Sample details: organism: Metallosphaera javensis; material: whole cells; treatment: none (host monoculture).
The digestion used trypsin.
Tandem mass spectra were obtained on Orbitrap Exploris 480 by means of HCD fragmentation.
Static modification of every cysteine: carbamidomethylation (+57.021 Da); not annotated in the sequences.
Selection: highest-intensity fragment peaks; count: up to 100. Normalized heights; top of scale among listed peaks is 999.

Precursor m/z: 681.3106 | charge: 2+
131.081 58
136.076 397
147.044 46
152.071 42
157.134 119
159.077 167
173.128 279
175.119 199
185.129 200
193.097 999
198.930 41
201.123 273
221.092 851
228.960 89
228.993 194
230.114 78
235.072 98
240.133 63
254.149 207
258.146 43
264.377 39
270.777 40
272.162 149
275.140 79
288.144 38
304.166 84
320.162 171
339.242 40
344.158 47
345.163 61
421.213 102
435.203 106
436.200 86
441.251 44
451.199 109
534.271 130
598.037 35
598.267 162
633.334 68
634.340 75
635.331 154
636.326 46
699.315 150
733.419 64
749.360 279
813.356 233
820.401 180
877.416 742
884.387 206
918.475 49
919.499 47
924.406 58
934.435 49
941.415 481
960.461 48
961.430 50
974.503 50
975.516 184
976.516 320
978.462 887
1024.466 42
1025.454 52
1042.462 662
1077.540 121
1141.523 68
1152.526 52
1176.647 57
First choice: GYVTGANTFM(ox)ER [very high, 99%]
Modifications: oxidation on M10
Cleavages seen: 10 of 11
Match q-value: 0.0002
Neutral mass: 1360.607 Da
Labelled peaks: 131.081 (int. TG-CO); 136.076 (Y immonium); 159.077 (int. TG); 173.128 (int. VT-CO); 175.119 (y1); 193.097 (a2); 201.123 (int. VT); 221.092 (b2); 230.114 (int. TGA); 240.133 (int. VTG-H2O); 258.146 (int. VTG); 304.166 (y2); 320.162 (b3); 344.158 (int. TGAN); 421.213 (b4); 451.199 (y3); 534.271 (y4-CH4SO); 598.267 (y4); 699.315 (y5); 749.360 (y6-CH4SO); 813.356 (y6); 820.401 (y7-CH4SO); 877.416 (y8-CH4SO); 884.387 (y7); 941.415 (y8); 978.462 (y9-CH4SO); 1024.466 (y9-H2O); 1042.462 (y9); 1077.540 (y10-CH4SO); 1141.523 (y10)